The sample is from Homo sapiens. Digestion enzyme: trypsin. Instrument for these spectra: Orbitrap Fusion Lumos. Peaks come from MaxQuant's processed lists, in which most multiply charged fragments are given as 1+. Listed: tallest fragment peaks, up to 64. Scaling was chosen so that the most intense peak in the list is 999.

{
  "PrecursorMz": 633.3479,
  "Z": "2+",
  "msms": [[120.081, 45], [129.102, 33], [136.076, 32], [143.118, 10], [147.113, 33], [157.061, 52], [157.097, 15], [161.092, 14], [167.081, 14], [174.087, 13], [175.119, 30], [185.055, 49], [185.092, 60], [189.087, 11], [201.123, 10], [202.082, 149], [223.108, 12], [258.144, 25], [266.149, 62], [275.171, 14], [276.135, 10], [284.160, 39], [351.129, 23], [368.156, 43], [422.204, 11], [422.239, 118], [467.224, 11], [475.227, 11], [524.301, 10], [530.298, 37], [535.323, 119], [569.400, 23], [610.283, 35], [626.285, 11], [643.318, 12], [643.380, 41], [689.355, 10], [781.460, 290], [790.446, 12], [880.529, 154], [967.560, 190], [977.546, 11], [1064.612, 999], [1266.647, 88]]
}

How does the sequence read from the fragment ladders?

Precursor m/z 633.3479, charge 2+, neutral mass 1264.681 Da.

y series read C-terminus first; origin at water plus a proton (19.018):
y1 147.113: +128.095 = K
y2 275.171: +128.058 = Q
y3 422.239: +147.068 = F
y4 535.323: +113.084 = L/I
y6 781.460: +246.137 = a mass that would fit F + V
y7 880.529: +99.069 = V
y8 967.560: +87.031 = S
y9 1064.612: +97.052 = P
What is left from the last y ion to MH+: 201.08 = a mass that would fit N + S

The steps fix {201.08}PSV{246.137}LFQK, where a mass stands for residues that they leave open. L stands for leucine or isoleucine, which have the same mass.

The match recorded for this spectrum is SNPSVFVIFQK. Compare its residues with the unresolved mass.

201.08 = SN (calculated 201.075)
246.137 = FV (calculated 246.137)
The peptide's calculated mass is 1264.682 Da.

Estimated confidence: almost certain
Peak assignments:
147.113 y1
275.171 y2
422.239 y3
535.323 y4
781.460 y6
880.529 y7
967.560 y8
1064.612 y9
202.082 b2
129.102 y1-H2O
258.144 y2-NH3
524.301 y9-NH3^2
185.055 b2-NH3
368.156 b4-H2O
467.224 b5-H2O
174.087 a2
157.097 internal PS-CO
167.081 internal PS-H2O
185.092 internal PS
266.149 internal PSV-H2O
276.135 internal FQ
284.160 internal PSV
530.298 internal PSVFV
643.380 internal PSVFVI
120.081 immonium F